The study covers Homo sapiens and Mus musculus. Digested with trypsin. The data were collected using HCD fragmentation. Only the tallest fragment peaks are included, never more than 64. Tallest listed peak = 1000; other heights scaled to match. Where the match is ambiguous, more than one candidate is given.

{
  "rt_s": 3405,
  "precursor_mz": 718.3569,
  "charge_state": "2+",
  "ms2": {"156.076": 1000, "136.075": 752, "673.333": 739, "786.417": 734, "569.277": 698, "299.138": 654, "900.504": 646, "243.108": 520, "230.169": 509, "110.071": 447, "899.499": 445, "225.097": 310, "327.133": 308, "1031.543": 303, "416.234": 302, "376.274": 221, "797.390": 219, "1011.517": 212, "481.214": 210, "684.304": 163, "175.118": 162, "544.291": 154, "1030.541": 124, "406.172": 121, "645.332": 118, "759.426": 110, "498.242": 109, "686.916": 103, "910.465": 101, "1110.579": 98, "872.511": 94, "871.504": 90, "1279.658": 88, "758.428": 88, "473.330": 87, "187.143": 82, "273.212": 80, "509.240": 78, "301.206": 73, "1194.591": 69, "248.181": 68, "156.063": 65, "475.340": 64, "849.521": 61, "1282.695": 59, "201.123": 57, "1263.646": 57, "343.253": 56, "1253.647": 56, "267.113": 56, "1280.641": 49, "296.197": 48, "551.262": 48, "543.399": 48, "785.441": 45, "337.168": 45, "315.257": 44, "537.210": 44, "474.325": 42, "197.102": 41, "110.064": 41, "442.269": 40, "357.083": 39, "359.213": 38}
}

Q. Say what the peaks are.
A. 110.071 = immonium H, 136.075 = immonium Y, 156.076 = y1, 225.097 = y2-H2O, 230.169 = cleaved tag, 243.108 = y2, 273.212 = a1, 301.206 = b1, 406.172 = y3, 416.234 = b2, 537.210 = y4, 544.291 = b3, 673.333 = b4, 786.417 = b5, 871.504 = a6, 872.511 = a6 isotope, 899.499 = b6, 1030.541 = b7, 1280.641 = b9

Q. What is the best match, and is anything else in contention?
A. (+229.16)-ADQELLMYSH
Probability correct: 99%

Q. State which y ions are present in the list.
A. y1, y2, y3 and y4.

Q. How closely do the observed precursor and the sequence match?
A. The calculated m/z comes out at 718.3581, for an error of -1.6 ppm.

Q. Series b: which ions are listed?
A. b1, b2, b3, b4, b5, b6, b7 and b9.